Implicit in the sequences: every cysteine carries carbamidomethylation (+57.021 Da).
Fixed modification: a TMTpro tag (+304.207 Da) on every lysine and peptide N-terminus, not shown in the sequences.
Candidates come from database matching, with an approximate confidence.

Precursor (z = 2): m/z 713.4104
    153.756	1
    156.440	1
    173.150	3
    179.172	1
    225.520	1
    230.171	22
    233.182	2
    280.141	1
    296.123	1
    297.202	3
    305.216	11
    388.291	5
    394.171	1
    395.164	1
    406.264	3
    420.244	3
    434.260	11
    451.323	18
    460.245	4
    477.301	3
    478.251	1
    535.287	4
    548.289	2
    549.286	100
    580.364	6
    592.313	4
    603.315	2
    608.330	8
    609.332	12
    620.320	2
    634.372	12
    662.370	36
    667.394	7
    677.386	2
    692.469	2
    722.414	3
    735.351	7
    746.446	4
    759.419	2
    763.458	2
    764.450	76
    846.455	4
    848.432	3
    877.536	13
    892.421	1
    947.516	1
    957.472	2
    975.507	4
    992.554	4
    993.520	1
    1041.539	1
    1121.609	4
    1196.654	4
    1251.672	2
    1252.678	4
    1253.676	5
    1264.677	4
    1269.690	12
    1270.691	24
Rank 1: EDIPSEK
ID confidence: 0.99
Molecular formula: C50[13C]14H106N10[15N]4O21 | Theoretical neutral mass: 1424.8008 Da | Precursor mass error: +3.8 ppm | Backbone bonds with an ion: 6 of 6 | Observed mass: 1424.806 Da
Ion assignments: 305.22: cleaved tag, 406.26: a(1), 434.26: b(1), 451.32: y(1), 549.29: b(2), 580.36: y(2), 634.37: a(3), 662.37: b(3), 667.39: y(3), 746.45: y(4)-18, 759.42: b(4), 764.45: y(4), 846.46: b(5), 877.54: y(5), 957.47: b(6)-18, 975.51: b(6), 992.55: y(6)
Probably mixed in: DAEDLQK, charge 2, m/z 713.91; its peaks: 620.32: b(3), 692.47: y(3), 735.35: b(4), 848.43: b(5)

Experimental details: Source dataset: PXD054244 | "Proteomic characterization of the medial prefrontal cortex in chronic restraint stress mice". The specimen is from Mus musculus. Protease: trypsin. Which instrument? Orbitrap Fusion Lumos.